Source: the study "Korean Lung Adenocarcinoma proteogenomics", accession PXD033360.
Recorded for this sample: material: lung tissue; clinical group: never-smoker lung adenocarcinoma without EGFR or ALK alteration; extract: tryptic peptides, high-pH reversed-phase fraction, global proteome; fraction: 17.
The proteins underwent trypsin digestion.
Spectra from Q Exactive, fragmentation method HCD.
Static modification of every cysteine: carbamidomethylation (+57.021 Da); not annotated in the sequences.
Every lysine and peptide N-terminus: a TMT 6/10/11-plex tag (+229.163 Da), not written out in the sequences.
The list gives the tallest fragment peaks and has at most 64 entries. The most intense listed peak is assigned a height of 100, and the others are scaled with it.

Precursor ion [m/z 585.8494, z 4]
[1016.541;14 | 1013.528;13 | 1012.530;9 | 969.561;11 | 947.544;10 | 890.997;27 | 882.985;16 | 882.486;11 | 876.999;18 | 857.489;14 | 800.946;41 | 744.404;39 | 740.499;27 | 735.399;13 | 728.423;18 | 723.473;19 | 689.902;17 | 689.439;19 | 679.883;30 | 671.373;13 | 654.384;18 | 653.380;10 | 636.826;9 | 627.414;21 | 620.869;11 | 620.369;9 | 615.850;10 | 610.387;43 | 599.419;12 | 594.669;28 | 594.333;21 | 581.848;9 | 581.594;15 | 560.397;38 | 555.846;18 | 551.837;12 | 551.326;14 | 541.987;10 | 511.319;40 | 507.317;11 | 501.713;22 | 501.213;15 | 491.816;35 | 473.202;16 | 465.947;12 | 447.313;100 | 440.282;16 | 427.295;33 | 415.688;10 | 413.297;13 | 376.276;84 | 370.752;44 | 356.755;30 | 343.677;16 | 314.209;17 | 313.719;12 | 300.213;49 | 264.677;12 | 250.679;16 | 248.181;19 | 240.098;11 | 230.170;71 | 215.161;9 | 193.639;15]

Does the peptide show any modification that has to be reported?
No modifications to list.

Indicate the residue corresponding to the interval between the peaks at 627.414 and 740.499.
Difference 113.085, in line with leucine or isoleucine (L/I) (residue mass 113.084).

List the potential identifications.
RAAVLLEQERQQEIAK (secure, 99%)

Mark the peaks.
[(376.276, "y1"), (447.313, "y2"), (560.397, "y3"), (689.439, "y4"), (615.850, "y8 2+"), (679.883, "y9 2+"), (744.404, "y10 2+"), (800.946, "y11 2+"), (857.489, "y12 2+"), (193.639, "b1 2+"), (264.677, "b3 2+"), (627.414, "b4"), (314.209, "b4 2+"), (740.499, "b5"), (370.752, "b5 2+"), (427.295, "b6 2+"), (491.816, "b7 2+"), (555.846, "b8 2+"), (620.369, "b9 2+"), (465.947, "b10 3+"), (890.997, "b13 2+"), (594.333, "b13 3+"), (947.544, "b14 2+"), (671.373, "y9-NH3 2+"), (735.399, "y10-H2O 2+"), (440.282, "b2-NH3"), (511.319, "b3-NH3"), (610.387, "b4-NH3"), (723.473, "b5-NH3"), (689.902, "b10-NH3 2+"), (882.486, "b13-NH3 2+"), (599.419, "a4"), (581.594, "prec-NH3 4+"), (230.170, "cleaved tag"), (581.848, "prec-NH3 4+ isotope"), (594.669, "b13 3+ isotope"), (620.869, "b9 2+ isotope"), (882.985, "b13-NH3 2+ isotope")]

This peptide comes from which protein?
Splicing factor 3B subunit 2 (SF3B2, Q13435), residues 183 to 198.

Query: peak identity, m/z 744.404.
The signal at m/z 744.404 corresponds to y10 2+, namely the last 10 residues (EQERQQEIAK), charge 2+.